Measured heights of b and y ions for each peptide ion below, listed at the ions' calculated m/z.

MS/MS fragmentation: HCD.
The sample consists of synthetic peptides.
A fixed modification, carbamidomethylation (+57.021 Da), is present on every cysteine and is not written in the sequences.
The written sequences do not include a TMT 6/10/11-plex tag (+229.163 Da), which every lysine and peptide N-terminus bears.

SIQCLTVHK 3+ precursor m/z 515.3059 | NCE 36
257.171[0.740] y2^2+
306.705[0.110] y3^2+
317.202[0.050] b1
357.229[0.040] y4^2+
376.276[0.690] y1
413.771[0.020] y5^2+
430.286[0.250] b2
493.786[0.030] y6^2+
513.335[1.000] y2
558.345[0.650] b3
612.403[0.330] y3
713.451[0.300] y4
718.376[0.510] b4
826.535[0.030] y5
831.460[0.170] b5
932.507[0.260] b6
986.565[0.020] y6
1031.576[0.060] b7

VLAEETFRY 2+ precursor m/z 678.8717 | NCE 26
182.081[0.060] y1
329.239[0.820] b1
338.182[0.080] y2
442.323[0.390] b2
485.251[0.070] y3
513.360[0.220] b3
586.298[0.560] y4
588.335[0.880] b8^2+
642.402[0.730] b4
715.341[0.470] y5
771.445[0.820] b5
844.384[0.170] y6
872.493[0.500] b6
915.421[0.440] y7
1019.561[0.180] b7
1028.505[1.000] y8

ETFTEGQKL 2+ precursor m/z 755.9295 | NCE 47
359.213[1.000] b1
460.260[0.530] b2
489.360[0.200] y2
607.329[0.250] b3
617.418[0.030] y3
674.440[0.140] y4
690.382[0.080] b8^2+
708.377[0.150] b4
803.482[0.050] y5
837.419[0.110] b5
894.441[0.080] b6
904.530[0.030] y6
1022.499[0.050] b7
1051.599[0.020] y7
1152.646[0.010] y8